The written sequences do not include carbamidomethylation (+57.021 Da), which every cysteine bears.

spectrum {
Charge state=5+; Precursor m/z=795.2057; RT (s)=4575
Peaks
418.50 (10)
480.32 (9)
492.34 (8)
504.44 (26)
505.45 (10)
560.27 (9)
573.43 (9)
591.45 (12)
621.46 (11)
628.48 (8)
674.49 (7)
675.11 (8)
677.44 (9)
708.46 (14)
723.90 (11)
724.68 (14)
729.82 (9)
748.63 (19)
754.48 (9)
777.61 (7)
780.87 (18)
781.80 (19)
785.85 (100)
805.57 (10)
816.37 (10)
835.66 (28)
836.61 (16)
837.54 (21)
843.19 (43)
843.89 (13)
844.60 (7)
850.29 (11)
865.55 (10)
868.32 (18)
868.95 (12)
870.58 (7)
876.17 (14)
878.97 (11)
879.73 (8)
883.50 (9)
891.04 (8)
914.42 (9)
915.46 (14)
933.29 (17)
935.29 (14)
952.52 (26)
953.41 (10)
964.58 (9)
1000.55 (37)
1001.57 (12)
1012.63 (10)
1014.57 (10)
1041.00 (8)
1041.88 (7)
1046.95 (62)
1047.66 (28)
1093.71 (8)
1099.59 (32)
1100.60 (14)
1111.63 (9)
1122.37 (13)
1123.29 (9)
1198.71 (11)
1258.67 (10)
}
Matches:
* TIKHELLPSVNDVIAVGPSHFYATNDHYFSDPFLK	98%
Modified residues: none; Formula: C185H271N45O53; Theoretical neutral mass: 3970.9894 Da; Mass error: +0.7 ppm; Intensity explained: 24%; Bonds covered: 7 of 34; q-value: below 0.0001; Protein: Serum paraoxonase/arylesterase 2 (Pon2, Q6AXM8); Protein positions: 157-191; Observed mass: 3970.992 Da
Assigned peaks:
418.50 b_7^2+
480.32 b_4
504.44 y_4
505.45 y_4 13C
674.49 b_12^2+
748.63 y_19^3+
843.19 y_22^3+
865.55 b_16^2+
914.42 y_24^3+ or b_8-18
915.46 b_8-17
1046.95 y_28^3+
1093.71 y_18^2+
1122.37 y_19^2+ or y_30^3+

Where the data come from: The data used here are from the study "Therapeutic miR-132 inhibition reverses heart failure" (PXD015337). Taxonomy: Rattus norvegicus. Membrane protein extraction (Mem-PER kit), urea/thiourea denaturation, DTT/iodoacetamide, acetone precipitation, trypsin digestion, C18 cleanup; nanoLC 2 h gradient, Orbitrap Fusion Lumos, CID MS2 in ion trap; each sample injected twice. Recorded for this sample: material: neonatal rat cardiomyocytes, membrane protein fraction. Digestion was done with trypsin. Spectra from Orbitrap Fusion Lumos. Low-resolution MS/MS; allow 0.5 m/z on fragment masses.